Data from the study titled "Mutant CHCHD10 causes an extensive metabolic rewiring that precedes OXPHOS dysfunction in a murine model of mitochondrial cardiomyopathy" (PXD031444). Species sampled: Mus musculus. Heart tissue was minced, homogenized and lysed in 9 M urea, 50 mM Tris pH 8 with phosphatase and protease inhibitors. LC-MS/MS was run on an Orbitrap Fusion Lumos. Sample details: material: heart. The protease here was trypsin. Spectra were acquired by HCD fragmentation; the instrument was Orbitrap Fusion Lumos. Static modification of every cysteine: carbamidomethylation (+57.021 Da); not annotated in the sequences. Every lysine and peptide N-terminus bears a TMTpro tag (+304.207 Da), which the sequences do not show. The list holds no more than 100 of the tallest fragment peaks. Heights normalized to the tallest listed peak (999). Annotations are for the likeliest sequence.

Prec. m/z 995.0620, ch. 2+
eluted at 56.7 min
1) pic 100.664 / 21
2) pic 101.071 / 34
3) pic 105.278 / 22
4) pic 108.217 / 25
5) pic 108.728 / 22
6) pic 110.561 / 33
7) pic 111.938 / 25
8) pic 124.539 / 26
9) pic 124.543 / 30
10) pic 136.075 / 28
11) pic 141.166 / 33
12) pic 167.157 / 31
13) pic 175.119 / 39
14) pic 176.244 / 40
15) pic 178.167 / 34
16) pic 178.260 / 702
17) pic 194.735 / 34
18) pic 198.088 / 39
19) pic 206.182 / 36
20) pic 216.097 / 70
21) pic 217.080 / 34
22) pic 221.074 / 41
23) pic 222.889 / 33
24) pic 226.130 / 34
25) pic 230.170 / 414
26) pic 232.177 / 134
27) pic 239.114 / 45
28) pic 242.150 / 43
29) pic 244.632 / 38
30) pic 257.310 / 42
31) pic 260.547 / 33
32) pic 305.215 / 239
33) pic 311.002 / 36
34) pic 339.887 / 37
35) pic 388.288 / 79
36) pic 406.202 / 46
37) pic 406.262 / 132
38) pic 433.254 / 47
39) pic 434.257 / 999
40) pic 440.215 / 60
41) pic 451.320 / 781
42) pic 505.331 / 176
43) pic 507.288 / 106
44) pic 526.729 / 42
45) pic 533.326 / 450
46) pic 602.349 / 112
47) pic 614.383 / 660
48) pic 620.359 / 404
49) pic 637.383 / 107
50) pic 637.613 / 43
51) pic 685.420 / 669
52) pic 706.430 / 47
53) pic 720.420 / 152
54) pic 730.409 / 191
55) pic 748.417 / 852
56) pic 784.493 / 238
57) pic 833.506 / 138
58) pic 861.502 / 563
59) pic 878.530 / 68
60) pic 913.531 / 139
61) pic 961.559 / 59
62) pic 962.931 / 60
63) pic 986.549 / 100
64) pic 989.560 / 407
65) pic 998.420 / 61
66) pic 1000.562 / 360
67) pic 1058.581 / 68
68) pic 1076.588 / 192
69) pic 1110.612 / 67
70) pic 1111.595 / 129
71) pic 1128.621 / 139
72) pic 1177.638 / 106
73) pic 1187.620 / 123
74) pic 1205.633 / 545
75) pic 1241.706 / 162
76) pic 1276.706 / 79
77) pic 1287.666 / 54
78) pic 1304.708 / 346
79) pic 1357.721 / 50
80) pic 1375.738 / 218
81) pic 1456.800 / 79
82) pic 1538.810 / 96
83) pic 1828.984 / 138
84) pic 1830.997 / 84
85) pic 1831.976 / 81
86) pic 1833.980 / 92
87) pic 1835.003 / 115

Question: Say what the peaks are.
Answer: {"y_1 +K": 451.320, "y_2 +Y": 614.383, "y_3 +A": 685.420, "y_4 +V": 784.493, "y_5 +E": 913.531, "y_6 +S": 1000.562, "y_7 +Q": 1128.621, "y_8 +L": 1241.706, "y_10 +SQ": 1456.800, "b_1 +E": 434.257, "b_2 +V": 533.326, "b_3 +S": 620.359, "b_4 +Q": 748.417, "b_5 +L": 861.502, "b_6 +Q": 989.560, "b_7 +S": 1076.588, "b_8 +E": 1205.633, "b_9 +V": 1304.708, "b_10 +A": 1375.738, "b_11 +Y": 1538.810, "y_7-18": 1110.612, "y_7-17": 1111.595, "b_3-18": 602.349, "b_4-18": 730.409, "b_7-18": 1058.581, "b_8-18": 1187.620, "b_9-17": 1287.666, "b_10-18": 1357.721, "a_1": 406.262, "a_2": 505.331, "a_4": 720.420, "a_5": 833.506, "a_6": 961.559, "a_8": 1177.638, "a_9": 1276.706, "precursor-17(2+)": 986.549, "internal SQ-18": 198.088, "internal SQ": 216.097, "internal SE": 217.080, "internal QL": 242.150, "imm(Q)": 101.071, "imm(Y)": 136.075, "whole tag": 305.215}

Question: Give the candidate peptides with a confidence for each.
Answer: EVSQLQSEVAYK
Probability correct: 99%

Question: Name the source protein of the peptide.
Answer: Nebulette (Nebl, Q0II04), residues 116 to 127.

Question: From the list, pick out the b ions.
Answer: b1, b2, b3, b4, b5, b6, b7, b8, b9, b10 and b11.